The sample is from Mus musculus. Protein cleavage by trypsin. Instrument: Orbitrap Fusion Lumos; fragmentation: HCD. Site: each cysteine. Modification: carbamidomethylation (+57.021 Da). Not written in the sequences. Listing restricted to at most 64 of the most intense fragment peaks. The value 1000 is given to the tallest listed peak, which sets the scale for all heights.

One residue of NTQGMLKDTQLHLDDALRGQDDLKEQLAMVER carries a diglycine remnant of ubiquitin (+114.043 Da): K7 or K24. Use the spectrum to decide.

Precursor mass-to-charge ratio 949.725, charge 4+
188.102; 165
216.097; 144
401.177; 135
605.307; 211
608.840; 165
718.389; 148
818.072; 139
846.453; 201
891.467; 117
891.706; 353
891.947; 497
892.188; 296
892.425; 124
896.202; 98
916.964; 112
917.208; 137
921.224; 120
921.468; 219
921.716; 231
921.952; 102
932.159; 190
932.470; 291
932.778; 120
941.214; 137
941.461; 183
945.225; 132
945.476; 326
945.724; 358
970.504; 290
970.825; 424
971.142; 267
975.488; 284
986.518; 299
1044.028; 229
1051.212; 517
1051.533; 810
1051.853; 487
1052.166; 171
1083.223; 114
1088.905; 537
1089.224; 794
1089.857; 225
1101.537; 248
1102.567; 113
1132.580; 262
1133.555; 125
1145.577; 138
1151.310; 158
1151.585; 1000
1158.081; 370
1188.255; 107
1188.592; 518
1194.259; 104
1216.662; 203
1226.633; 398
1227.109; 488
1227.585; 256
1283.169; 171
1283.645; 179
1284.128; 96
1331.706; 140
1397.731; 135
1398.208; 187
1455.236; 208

A modification at K7 accounts for y(17) 2+ at 986.518, y(20) 2+ at 1158.081 and y(21) 2+ at 1226.633, whereas one at K24 does not. Site assignment: K7 (NTQGMLK(+114.04)DTQLHLDDALRGQDDLKEQLAMVER).

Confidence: 99%
Assignments: 1151.585 is y(29) 3+, 1088.905 is y(27) 3+, 1051.212 is y(26) 3+, 1226.633 is y(21) 2+, 1158.081 is y(20) 2+, 945.724 is p-NH3 4+ 13C, 945.476 is p-NH3 4+, 986.518 is y(17) 2+, 970.504 is y(25) 3+, 975.488 is y(8), 1132.580 is y(28) 3+, 1101.537 is y(19) 2+, 1044.028 is y(18) 2+, 605.307 is y(5), 1455.236 is y(25) 2+, 1216.662 is y(10), 846.453 is y(7), 932.159 is y(24) 3+, 1283.169 is y(22) 2+, 188.102 is a(2), 608.840 is y(10) 2+, 718.389 is y(6), 216.097 is b(2), 1331.706 is y(11), 818.072 is y(21) 3+, 1397.731 is y(24) 2+, 401.177 is b(4), 945.225 is p-H2O 4+, 1102.567 is b(19)-H2O 2+, 1194.259 is y(30) 3+